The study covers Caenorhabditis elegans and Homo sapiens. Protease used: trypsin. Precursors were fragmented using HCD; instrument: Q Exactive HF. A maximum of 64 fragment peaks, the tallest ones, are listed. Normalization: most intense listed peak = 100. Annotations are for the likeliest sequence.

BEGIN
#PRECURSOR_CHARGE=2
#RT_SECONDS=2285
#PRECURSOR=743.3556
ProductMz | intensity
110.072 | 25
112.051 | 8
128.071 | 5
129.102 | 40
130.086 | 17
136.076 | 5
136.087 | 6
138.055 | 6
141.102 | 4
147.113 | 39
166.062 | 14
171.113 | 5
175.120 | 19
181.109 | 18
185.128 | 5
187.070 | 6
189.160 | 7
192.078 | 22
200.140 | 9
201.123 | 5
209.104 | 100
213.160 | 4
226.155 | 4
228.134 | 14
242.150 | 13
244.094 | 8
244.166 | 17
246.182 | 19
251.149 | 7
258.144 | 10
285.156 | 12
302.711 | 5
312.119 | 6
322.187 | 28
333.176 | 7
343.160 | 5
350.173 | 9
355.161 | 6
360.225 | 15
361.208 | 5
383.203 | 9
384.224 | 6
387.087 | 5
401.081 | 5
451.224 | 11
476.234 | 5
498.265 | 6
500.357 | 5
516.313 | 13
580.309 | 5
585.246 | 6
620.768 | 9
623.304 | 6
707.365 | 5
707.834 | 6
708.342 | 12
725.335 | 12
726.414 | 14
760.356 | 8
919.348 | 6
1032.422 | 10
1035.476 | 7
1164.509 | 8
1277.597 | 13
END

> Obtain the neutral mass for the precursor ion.
The neutral mass is 1484.697 Da, from (m/z − 1.00728) × 2.

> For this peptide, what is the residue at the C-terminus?
Residue: lysine (K).

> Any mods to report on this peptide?
Negative.

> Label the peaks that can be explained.
147.11 is y1 +K; 246.18 is y2 +V; 361.21 is y3 +D; 476.23 is y4 +D; 623.30 is y5 +F; 760.36 is y6 +H; 1035.48 is y9 +SST; 1164.51 is y10 +E; 1277.60 is y11 +L; 707.83 is y12(2+) +H; 209.10 is b2 +AH; 322.19 is b3 +L; 451.22 is b4 +E; 620.77 is b11(2+); 129.10 is y1-18; 130.09 is y1-17; 708.34 is b7-18; 181.11 is a2; 251.15 is int. HL; 110.07 is H immonium

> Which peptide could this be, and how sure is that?
AHLESSTHFDDVK (prob. 99%)

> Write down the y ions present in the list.
y1, y2, y3, y4, y5, y6, y9, y10, y11 and y12.